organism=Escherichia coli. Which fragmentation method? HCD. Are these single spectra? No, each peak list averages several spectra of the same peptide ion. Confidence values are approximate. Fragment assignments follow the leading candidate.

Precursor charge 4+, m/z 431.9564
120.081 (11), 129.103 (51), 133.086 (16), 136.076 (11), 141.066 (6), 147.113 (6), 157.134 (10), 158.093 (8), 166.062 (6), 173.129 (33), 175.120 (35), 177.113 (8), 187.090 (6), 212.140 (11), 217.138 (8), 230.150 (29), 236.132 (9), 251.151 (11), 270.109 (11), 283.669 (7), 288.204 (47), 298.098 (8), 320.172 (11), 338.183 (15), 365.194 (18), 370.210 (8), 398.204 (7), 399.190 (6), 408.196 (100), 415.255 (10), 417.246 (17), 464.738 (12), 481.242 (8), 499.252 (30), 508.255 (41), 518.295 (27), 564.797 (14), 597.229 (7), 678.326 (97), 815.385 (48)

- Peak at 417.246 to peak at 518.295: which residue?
  For a gap of 101.049, the match is threonine (T), with residue mass 101.048.

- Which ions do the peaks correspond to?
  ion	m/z
y1 +R	175.120
y2 +L	288.204
y3 +E	417.246
y4 +T	518.295
y5 +C(+57.02)	678.326
y6 +H	815.385
y6++	408.196
y7++ +I	464.738
y8++ +S	508.255
y9++ +L	564.797
b2 +TK	230.150
b5 +T(+79.97)GE	597.229
y1-NH3	158.093
b2-H2O	212.140
b4-H3PO4	370.210
b5-H3PO4	499.252
int IH	251.151
int HC(+57.02)	298.098
int SIH-H2O	320.172
int SIH	338.183

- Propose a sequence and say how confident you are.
  - TKT(+79.97)GELSIHC(+57.02)TELR (85%)
- T(+79.97)KTGELSIHC(+57.02)TELR (15%)

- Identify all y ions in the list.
  y1, y2, y3, y4, y5, y6, y7, y8 and y9.

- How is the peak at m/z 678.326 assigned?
  The peak at m/z 678.326 is y5: the last 5 residues (CTELR), charge 1+.

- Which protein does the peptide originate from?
  Lysine--tRNA ligase (lysS, P0A8N3), residues 131 to 144.

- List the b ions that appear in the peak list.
  b2 and b5.